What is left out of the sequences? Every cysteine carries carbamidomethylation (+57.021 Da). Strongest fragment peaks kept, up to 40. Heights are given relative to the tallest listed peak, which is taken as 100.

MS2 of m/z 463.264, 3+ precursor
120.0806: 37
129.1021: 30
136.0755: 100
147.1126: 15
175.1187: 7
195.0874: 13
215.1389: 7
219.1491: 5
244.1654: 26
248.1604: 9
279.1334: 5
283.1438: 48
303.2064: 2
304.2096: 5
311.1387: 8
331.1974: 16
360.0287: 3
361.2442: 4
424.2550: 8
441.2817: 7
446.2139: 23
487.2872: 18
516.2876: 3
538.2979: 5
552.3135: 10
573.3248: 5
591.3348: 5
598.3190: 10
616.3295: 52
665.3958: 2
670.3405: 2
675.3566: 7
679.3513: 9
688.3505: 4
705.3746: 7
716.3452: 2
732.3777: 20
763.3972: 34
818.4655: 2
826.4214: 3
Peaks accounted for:
147.1126: y1 +K
248.1604: y2 +T
361.2442: y3 +L
591.3348: y5 +ET
705.3746: y6 +N
818.4655: y7 +L
573.3248: y10++ +KAQ
129.1021: y1-H2O
688.3505: y6-NH3
424.2550: b4-H2O
552.3135: b5-H2O
665.3958: b6-H2O
215.1389: a2
Shortlist:
#1 ELKAQLNETLTK 0.90
Modified residues: none; Chemical formula: C60H106N16O21; Calculated mass: 1386.7718 Da; Share of listed intensity explained: 19%; Source protein: Isoform 3 of Kinectin (KTN1, Q86UP2-3); Protein's organism: Homo sapiens

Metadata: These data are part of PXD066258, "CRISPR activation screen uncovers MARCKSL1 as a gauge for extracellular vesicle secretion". The sample under study is from Homo sapiens. The digesting enzyme was trypsin. For these spectra the fragmentation method was HCD.